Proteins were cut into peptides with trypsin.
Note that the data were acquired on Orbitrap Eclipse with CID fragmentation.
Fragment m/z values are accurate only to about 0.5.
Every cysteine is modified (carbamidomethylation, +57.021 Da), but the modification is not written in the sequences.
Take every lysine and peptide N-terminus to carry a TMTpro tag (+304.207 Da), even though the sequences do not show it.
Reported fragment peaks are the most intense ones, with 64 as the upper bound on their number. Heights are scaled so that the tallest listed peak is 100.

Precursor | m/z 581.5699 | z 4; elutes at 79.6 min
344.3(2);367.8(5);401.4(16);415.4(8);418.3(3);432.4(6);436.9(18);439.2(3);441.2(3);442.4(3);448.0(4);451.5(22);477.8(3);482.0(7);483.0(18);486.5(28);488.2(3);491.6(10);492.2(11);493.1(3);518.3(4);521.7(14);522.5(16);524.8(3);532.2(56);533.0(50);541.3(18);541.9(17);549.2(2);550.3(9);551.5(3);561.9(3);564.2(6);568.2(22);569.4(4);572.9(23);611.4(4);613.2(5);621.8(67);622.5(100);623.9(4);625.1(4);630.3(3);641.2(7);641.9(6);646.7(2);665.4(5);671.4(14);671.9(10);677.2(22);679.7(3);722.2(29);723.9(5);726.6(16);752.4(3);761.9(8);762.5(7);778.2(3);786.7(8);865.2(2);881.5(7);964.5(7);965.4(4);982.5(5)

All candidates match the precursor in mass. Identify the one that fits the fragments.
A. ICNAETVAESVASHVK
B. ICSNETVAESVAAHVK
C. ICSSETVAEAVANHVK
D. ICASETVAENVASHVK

Answer: C, ICSSETVAEAVANHVK.

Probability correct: 99%
Identified fragments: 401.4 = y4^2, 418.3 = b1, 436.9 = y5^2, 451.5 = y1, 486.5 = y6^2, 550.3 = y2 or a2, 621.8 = y9^2, 665.4 = b3, 671.4 = y10^2, 677.2 = b10^2, 722.2 = y11^2, 726.6 = b11^2, 752.4 = b4, 761.9 = b12^2, 786.7 = y12^2, 881.5 = b5, 964.5 = b6-H2O, 965.4 = b6-H2O 13C, 982.5 = b6